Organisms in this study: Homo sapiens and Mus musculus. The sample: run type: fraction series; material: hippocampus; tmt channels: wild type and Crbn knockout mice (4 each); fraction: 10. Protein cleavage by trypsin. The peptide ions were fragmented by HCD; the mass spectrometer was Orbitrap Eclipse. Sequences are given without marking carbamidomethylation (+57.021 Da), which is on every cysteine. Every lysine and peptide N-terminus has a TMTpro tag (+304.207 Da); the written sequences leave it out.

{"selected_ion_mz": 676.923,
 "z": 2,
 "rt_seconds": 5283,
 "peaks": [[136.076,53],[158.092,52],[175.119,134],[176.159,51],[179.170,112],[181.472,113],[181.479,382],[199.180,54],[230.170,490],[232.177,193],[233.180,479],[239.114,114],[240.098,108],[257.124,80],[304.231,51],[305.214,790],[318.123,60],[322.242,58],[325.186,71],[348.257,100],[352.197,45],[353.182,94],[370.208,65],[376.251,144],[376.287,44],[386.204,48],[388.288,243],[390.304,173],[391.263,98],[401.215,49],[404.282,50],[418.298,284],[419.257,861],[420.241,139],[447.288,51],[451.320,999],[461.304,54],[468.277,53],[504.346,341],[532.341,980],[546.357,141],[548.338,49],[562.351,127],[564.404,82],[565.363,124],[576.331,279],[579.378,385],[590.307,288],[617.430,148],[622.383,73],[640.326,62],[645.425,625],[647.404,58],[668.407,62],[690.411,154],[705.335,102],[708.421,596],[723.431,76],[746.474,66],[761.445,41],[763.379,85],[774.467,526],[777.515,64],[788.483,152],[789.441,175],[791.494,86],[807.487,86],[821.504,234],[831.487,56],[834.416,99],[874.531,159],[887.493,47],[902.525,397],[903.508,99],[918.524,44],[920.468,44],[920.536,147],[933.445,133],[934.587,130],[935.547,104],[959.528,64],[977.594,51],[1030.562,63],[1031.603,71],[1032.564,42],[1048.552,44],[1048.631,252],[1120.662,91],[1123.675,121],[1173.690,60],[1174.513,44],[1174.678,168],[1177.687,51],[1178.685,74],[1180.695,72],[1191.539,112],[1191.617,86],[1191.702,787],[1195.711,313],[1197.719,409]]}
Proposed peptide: NILEAGK
Probability correct: 75%
Competing matches: NLLEAGK 10%; other 15%
Neutral mass: 1351.831 Da
Peak identities (best match):
  451.320 y1
  579.378 y3
  708.421 y4
  821.504 y5
  934.587 y6
  419.257 b1
  532.341 b2
  645.425 b3
  774.467 b4
  902.525 b6
  562.351 y3-NH3
  690.411 y4-H2O
  391.263 a1
  504.346 a2
  617.430 a3
  746.474 a4
  874.531 a6
  668.407 parent-NH3++
  305.214 whole tag
Likely interfering peptide: DLDDALACR [z=2] - y1 175.119, y5 590.307, y6 705.335, b4 763.379, b5 834.416, y8 933.445